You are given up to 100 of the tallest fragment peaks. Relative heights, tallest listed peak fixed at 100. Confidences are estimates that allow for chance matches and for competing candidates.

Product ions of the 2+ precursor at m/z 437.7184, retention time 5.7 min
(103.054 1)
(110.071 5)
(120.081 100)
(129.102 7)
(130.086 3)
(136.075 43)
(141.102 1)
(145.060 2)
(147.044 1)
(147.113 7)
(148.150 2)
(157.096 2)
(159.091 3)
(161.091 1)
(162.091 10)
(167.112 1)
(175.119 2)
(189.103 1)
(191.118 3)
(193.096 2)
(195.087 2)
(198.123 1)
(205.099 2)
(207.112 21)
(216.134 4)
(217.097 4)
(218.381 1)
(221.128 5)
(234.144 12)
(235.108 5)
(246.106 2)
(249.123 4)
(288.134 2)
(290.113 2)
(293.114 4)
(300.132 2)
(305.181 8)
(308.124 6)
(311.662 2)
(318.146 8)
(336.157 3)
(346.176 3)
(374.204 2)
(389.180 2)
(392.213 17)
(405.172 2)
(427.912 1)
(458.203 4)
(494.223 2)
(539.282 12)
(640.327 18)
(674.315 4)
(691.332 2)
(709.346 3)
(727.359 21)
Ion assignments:
immonium F	120.081
y1-H2O+	129.102
y1-NH3+	130.086
y1+	147.113
a2+	207.112
y2-H2O+	216.134
b2-H2O+	217.097
int. TF-CO	221.128
y2+	234.144
b2+	235.108
int. SAS	246.106
int. TF	249.123
y3+	305.181
y6-H2O++	311.662
b3-H2O+	318.146
b3+	336.157
y4-H2O+	374.204
y4+	392.213
y5+	539.282
y6+	640.327
y7-H2O+	709.346
y7+	727.359
Best match: FSTFSASK - 99%
Mods: none | Elemental formula: C40H59N9O13 | Precursor mass error: -1.1 ppm

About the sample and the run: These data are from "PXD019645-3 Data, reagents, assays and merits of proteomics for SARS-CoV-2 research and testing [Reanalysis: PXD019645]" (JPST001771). Sample details: material: cells. The enzyme used for digestion was trypsin. Run on Orbitrap Fusion Lumos.